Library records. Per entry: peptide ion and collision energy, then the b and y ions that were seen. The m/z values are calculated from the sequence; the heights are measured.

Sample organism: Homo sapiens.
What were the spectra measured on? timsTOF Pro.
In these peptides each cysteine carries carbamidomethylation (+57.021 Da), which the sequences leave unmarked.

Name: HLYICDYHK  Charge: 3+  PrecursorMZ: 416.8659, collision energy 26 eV
251.1503 56 b2
284.1717 19 y2
361.6500 44 y5++
414.2136 100 b3
418.1920 19 y6++
447.2350 57 y3
483.2129 16 b7++
527.2977 29 b4
556.2657 56 y8++
562.2620 46 y4
687.3283 32 b5
722.2927 46 y5
802.3552 6 b6
835.3767 11 y6

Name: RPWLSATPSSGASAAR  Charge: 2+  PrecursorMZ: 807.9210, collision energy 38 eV
404.2252 81 y4
553.3245 30 b4
640.3566 91 b5
711.3937 69 b6
803.4006 100 y9
812.4413 12 b7
904.4483 15 y10
996.5261 27 b9
1062.5175 70 y12
1083.5582 78 b10
1140.5796 53 b11
1175.6014 42 y13
1361.6808 51 y14

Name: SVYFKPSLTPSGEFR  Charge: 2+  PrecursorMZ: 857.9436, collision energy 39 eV
322.1874 39 y2
350.1711 100 b3
451.2299 19 y3
497.2395 46 b4
508.2514 15 y4
625.3344 19 b5
692.3362 42 y6
722.3872 14 b6
793.3839 28 y7
809.4192 11 b7
906.4680 11 y8
922.5033 16 b8
993.5000 4 y9
1023.5510 10 b9
1090.5527 97 y10
1218.6477 23 y11
1365.7162 9 y12
1393.6998 9 b13

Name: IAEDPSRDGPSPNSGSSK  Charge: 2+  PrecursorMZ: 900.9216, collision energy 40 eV
314.1711 50 b3
378.1983 57 y4
429.1980 73 b4
763.3581 100 y8
884.4108 24 b8

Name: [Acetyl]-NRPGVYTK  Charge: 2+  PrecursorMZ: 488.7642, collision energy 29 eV
248.1605 38 y2
410.2146 14 b3
411.2238 40 y3
467.2361 16 b4
510.2922 23 y4
566.3045 34 b5
567.3137 38 y5
664.3665 100 y6
729.3679 22 b6
820.4676 20 y7
830.4155 22 b7

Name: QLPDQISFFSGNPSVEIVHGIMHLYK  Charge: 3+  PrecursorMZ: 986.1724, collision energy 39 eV
242.1499 90 b2
454.2296 84 b4
499.7657 100 y8++
549.2999 80 y9++
560.3191 99 y4
582.2882 32 b5
670.3632 77 y11++
691.3596 57 y5
695.3723 26 b6
782.4043 26 b7
811.9398 62 y14++
861.4651 64 y7
929.4727 51 b8
998.5240 70 y8
1014.5222 69 y18++
1088.0564 70 y19++
1097.5924 48 y9
1131.5724 47 y20++
1133.5787 95 b21++
1163.5731 26 b10
1188.1145 75 y21++
1199.0990 79 b22++
1358.1836 33 y24++
1431.6903 32 b13

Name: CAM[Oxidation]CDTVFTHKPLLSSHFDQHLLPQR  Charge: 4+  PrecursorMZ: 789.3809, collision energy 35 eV
379.1104 85 b3
400.2303 31 y3
513.3143 31 y4
577.3093 56 y9++
620.2332 43 b10++
626.3984 37 y5
645.8387 31 y10++
654.1680 16 b5
684.2807 46 b11++
732.8707 72 y12++
755.2157 16 b6
763.4573 7 y6
789.3491 52 b13++
891.5159 16 y7
894.4812 100 y15++
932.9232 29 b16++
1001.3525 33 b8
1006.5428 32 y8
1027.0581 27 y17++
1102.4003 34 b9
1132.5002 50 b19++
1151.1162 29 y19++
1153.6113 35 y9
1200.6504 63 y20++
1290.6702 20 y10

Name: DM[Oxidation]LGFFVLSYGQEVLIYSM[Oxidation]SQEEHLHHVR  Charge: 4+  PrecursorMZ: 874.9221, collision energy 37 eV
376.1537 27 b3
411.2463 23 y3
433.1751 89 b4
548.3052 26 y4
580.2436 58 b5
661.3893 41 y5
727.3120 92 b6
753.3493 68 y12++
826.3804 58 b7
834.8810 100 y13++
891.4230 59 y14++
927.4908 15 y7
939.4645 47 b8
947.9651 13 y15++
997.4993 83 y16++
1062.0205 74 y17++
1154.5605 52 y19++
1236.0923 74 y20++
1336.1503 74 y22++

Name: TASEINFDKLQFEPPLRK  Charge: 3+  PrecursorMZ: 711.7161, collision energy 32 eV
260.1241 37 b3
303.2139 42 y2
305.7054 43 y5++
389.1667 27 b4
502.2508 46 b5
507.7902 35 y8++
513.3508 38 y4
560.2877 21 b10++
610.4035 100 y5
616.2937 9 b6
624.3170 37 b11++
628.3797 39 y10++
685.8932 15 y11++
739.4461 29 y6
759.4274 31 y12++
810.8989 6 b14++
816.4489 27 y13++
872.9908 42 y14++
878.3890 20 b8
886.5145 15 y7
937.5121 24 y15++
981.0282 58 y16++
1006.4840 5 b9
1014.5731 10 y8
1016.5468 16 y17++
1127.6571 4 y9

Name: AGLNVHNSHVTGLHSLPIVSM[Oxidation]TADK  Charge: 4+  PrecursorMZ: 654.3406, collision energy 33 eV
262.1397 43 y2
434.2245 61 y4
455.2613 44 b5
465.7307 59 b9++
489.2523 82 y9++
515.2649 65 b10++
581.2599 21 y5
592.3202 100 b6
594.2994 79 b12++
650.8415 59 b13++
668.2920 46 y6
706.3631 62 b7
719.3709 19 b14++
762.8870 33 b15++
767.3604 78 y7
793.3951 22 b8
793.4163 67 y15++
819.4290 65 b16++
880.4445 39 y8
911.4800 41 y17++
924.4974 42 b18++
930.4540 54 b9
977.4972 61 y9
1029.5225 9 b10
1090.5813 53 y10
1130.5702 9 b11
1187.5916 38 b12
1300.6757 11 b13

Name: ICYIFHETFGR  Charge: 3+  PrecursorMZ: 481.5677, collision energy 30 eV
274.1220 26 b2
373.6826 32 y6++
379.2088 25 y3
437.1853 17 b3
447.2169 30 y7++
480.2565 75 y4
503.7589 32 y8++
585.2905 37 y9++
609.2991 100 y5
665.3058 20 y10++
746.3580 77 y6
834.3967 18 b6
893.4265 35 y7
1006.5105 21 y8
1169.5739 17 y9

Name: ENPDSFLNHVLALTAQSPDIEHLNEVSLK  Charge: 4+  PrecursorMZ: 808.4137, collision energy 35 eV
244.0928 18 b2
260.1969 25 y2
347.2289 38 y3
446.2973 20 y4
456.1725 9 b4
470.2665 47 y8++
527.7330 23 b9++
534.7878 19 y9++
575.3399 30 y5
591.3299 19 y10++
633.8093 30 b11++
648.8433 22 y11++
689.3828 23 y6
690.2729 33 b6
697.3698 100 y12++
725.8699 28 b13++
740.8857 71 y13++
776.3937 21 b14++
802.4669 20 y7
804.9150 28 y14++
840.4336 45 y15++
890.9574 59 y16++
917.4000 11 b8
939.5258 15 y8
947.4995 28 y17++
983.0180 32 y18++
1025.4974 24 b19++
1039.5601 20 y19++
1054.4589 11 b9
1068.5684 10 y9
1089.0942 26 y20++
1157.6237 5 y21++
1181.6525 9 y10
1214.6451 31 y22++
1215.0902 33 b22++
1296.6794 16 y11
1388.2374 25 y25++
1393.7322 24 y12
1445.7509 16 y26++

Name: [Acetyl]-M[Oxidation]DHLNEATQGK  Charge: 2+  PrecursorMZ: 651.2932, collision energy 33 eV
204.1343 62 y2
332.1928 51 y3
433.2405 42 y4
442.1391 97 b3
504.2776 63 y5
555.2231 65 b4
633.3203 34 y6
669.2661 58 b5
747.3632 100 y7
798.3087 71 b6
860.4472 45 y8
869.3458 52 b7
970.3935 73 b8
997.5062 54 y9
1098.4520 35 b9
1112.5331 15 y10
1155.4735 17 b10